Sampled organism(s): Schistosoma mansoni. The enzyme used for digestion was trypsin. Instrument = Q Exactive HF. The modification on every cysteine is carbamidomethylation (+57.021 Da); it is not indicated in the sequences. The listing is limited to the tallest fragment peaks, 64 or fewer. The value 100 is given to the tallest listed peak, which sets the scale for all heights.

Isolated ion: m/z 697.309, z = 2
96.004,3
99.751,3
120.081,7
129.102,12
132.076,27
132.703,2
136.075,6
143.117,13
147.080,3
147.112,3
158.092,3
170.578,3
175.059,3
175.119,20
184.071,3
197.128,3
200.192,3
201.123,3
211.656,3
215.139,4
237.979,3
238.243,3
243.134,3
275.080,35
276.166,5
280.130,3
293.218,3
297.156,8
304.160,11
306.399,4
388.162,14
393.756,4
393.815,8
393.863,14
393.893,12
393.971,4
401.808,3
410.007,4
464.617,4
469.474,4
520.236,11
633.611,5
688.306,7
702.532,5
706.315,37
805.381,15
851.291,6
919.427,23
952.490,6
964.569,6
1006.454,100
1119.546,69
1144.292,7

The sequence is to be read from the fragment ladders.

The precursor's neutral mass is 1392.603 Da, given m/z 697.309 and charge 2+.

y series, read from the C-terminus, beginning at water plus a proton (19.018):
y1 175.119: +156.101 = R
y2 304.160: +129.041 = E
y4 520.236: +216.076 = possibly D + T, or E + S
y5 706.315: +186.079 = W
y6 805.381: +99.066 = V
y7 919.427: +114.046 = N
y8 1006.454: +87.027 = S
y9 1119.546: +113.092 = L/I
MH+ minus the last y ion: 274.06 = possibly C(+57.02) + N

With a proton (1.007) as the starting point, the b ladder from the N-terminus reads:
b2 275.080: +274.073 = possibly C(+57.02) + N
b3 388.162: +113.082 = L/I
b(n) 688.306: +300.144 = a stretch that the mass alone does not identify

Together the steps give [gap 274.073]LSNVW[gap 216.076]ER, with each open stretch written as its mass. Each L may be isoleucine.

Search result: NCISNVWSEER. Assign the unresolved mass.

The gap of 274.073 is NC[Carbamidomethyl], calculated 274.074.
The gap of 216.076 is SE, calculated 216.075.
Total: 1392.609 Da calculated, 1392.603 Da from the precursor.

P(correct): 99%
Fragment ions:
| m/z | ion |
|---|---|
| 158.092 | y1-NH3 |
| 175.119 | y1 |
| 201.123 | IS internal |
| 275.080 | b2 |
| 304.160 | y2 |
| 388.162 | b3 |
| 520.236 | y4 |
| 688.306 | b6 |
| 706.315 | y5 |
| 805.381 | y6 |
| 919.427 | y7 |
| 1006.454 | y8 |
| 1119.546 | y9 |